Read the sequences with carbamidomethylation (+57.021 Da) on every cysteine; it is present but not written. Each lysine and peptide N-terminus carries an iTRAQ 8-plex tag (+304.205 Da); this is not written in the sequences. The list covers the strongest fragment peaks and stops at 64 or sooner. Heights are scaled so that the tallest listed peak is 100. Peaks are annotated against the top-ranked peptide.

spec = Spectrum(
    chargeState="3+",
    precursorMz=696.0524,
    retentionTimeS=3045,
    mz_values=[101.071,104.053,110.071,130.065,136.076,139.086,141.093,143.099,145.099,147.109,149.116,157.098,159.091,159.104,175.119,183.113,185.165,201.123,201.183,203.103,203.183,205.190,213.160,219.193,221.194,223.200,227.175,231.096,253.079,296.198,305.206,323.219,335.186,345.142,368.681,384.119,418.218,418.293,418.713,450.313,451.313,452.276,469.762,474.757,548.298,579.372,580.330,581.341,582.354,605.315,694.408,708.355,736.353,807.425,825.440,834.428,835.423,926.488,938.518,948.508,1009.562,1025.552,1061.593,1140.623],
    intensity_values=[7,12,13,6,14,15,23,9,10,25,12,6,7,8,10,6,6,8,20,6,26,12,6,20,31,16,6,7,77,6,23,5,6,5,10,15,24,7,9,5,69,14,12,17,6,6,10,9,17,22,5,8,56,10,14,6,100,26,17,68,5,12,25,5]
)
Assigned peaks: {"y(1)+": 451.313, "y(2)+": 582.354, "y(4)+": 825.440, "y(5)+": 926.488, "y(6)+": 1025.552, "b(3)+": 548.298, "b(4)+": 605.315, "b(5)+": 736.353, "b(6)+": 835.423, "b(7)+": 948.508, "b(8)+": 1061.593, "y(4)-H2O+": 807.425, "a(5)+": 708.355, "int VT-H2O": 183.113, "int VI-CO": 185.165, "int VT": 201.123, "int TE-CO": 203.103, "int VI": 213.160, "int IL": 227.175, "int TE": 231.096, "imm(M)": 104.053}
Proposed peptide: GGEGMVILVTENMK - high, 99%
PTMs: only the fixed ones
Formula: C76[13C]14H156N22[15N]2O27S2
Calculated monoisotopic mass: 2085.1424 Da
Error: -3.3 ppm
Intensity explained: 45%
Cleavages seen: 10 of 13
Termini: one end was not made by the enzyme

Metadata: The sample comes from Penaeus vannamei. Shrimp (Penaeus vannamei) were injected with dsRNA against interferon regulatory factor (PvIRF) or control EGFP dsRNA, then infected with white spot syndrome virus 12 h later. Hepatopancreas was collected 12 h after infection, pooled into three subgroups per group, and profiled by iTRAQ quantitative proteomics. The sample: material: hepatopancreas; treatment: white spot syndrome virus infection; time: 12 h post infection. Proteolysis: trypsin. The mass spectrometer used for acquisition was Q Exactive HF.